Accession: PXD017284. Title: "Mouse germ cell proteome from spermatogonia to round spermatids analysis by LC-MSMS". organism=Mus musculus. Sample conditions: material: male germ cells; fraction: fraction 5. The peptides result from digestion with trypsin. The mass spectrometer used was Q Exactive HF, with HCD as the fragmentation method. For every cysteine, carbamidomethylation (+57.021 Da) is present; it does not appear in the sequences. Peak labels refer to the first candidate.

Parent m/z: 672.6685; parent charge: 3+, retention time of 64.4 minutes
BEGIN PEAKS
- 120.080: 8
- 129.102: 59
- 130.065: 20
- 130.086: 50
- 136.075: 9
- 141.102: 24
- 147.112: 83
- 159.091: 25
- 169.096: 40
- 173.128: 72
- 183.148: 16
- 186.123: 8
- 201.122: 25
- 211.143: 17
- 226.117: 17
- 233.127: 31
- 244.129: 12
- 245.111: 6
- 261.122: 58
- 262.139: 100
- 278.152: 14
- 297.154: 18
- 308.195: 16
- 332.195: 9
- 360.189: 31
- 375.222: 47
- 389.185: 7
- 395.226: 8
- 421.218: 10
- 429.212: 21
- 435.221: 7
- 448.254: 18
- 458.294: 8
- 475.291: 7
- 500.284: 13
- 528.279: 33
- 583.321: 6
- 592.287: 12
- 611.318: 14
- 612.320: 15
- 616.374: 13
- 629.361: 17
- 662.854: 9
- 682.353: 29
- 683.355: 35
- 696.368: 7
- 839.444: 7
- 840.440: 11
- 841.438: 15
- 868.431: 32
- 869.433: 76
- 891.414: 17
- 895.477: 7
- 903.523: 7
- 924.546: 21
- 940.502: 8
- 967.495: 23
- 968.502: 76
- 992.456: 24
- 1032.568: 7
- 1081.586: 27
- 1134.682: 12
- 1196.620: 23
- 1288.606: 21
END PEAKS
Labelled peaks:
147.112 → y1 +K
278.152 → y2 +M
592.287 → y4 +WQ
891.414 → y7 +GNQ
992.456 → y8 +T
1288.606 → y11 +PAQ
201.122 → b2 +SL
129.102 → y1-H2O
130.086 → y1-NH3
261.122 → y2-NH3
389.185 → y3-NH3
448.254 → b5-H2O
611.318 → b6-H2O
173.128 → a2
297.154 → internal PAQ
360.189 → internal PYV
429.212 → internal PAPY
528.279 → internal PAPYV
136.075 → immonium Y
159.091 → immonium W
Top hit: SLPAPYVPAQTGNQWQMK
Posterior probability: 90%
Modifications: none; Calculated mass: 2014.9935 Da; Precursor error: -4.9 ppm; Share of listed intensity explained: 40%; Bonds covered: 7 of 17; Organism: Mus musculus; Stretches of unproven order: S1-L2, P3-V7, P8-Q10, G12-Q14, W15-Q16